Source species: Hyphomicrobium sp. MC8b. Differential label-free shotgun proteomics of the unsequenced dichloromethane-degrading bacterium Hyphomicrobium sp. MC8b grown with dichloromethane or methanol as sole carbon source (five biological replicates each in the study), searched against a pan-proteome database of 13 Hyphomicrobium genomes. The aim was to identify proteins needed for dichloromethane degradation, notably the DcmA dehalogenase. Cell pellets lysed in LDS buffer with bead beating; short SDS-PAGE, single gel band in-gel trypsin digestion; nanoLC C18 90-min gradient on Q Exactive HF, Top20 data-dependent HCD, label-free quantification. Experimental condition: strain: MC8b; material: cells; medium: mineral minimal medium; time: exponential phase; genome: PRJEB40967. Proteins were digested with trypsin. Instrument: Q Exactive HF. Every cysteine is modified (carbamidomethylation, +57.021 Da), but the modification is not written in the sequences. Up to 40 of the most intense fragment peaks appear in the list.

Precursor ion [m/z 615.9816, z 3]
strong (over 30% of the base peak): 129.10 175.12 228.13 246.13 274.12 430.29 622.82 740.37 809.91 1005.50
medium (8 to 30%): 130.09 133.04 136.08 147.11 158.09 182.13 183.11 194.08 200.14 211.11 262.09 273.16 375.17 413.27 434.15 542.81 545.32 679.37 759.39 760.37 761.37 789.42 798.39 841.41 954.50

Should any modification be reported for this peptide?
None to report.

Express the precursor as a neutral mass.
The neutral mass is 1844.923 Da, from (m/z − 1.00728) × 3.

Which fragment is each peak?
133.04	imm(C(cam))
158.09	y1-17
175.12	y1
200.14	a2
211.11	b2-17
228.13	b2
246.13	internal CI-28
262.09	internal TC
273.16	y4(2+)
274.12	internal CI
375.17	internal TCI
413.27	y3-17
430.29	y3
434.15	internal CIC
542.81	y9(2+)
545.32	y4
622.82	y10(2+)
679.37	y11(2+)
740.37	y6-17
759.39	y12(2+)
809.91	y13(2+)
841.41	y7-17
954.50	y8-17

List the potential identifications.
VQTCICLITPDDRVR [0.99]

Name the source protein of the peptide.
dTTP/UTP pyrophosphatase (SAMN04488557_0495, A0A1I7MVQ1, Hyphomicrobium facile), residues 144 to 158.

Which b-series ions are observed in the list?
b2.